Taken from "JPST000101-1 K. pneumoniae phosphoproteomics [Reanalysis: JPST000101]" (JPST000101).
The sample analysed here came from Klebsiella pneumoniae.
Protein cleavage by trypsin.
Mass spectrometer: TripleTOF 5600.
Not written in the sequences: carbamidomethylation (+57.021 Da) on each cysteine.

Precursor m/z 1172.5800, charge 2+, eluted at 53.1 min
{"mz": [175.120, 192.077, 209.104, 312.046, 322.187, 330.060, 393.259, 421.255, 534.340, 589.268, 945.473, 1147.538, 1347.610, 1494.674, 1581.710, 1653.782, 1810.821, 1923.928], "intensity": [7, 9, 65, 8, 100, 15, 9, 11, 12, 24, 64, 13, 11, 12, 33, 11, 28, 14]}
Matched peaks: 175.12 is y(1) +R, 589.27 is y(5), 945.47 is y(9), 1147.54 is y(11) +SD, 1347.61 is y(13) +AE, 1494.67 is y(14) +F, 1581.71 is y(15) +S, 1810.82 is y(18) +SAA, 1923.93 is y(19) +L, 209.10 is b(2) +AH, 322.19 is b(3) +L, 421.26 is b(4) +V, 534.34 is b(5) +L, 393.26 is a(4)
Best candidate: AHLVLSAASFAESDGTVVNNEGR
Confidence in the match: very strong
Precursor mass error: -0.0 ppm | Matched intensity: 90% | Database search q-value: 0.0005 | Residues the ladder does not order: A1-H2, S6-A8, A11-E12, S13-D14, G15-V18, N19-G22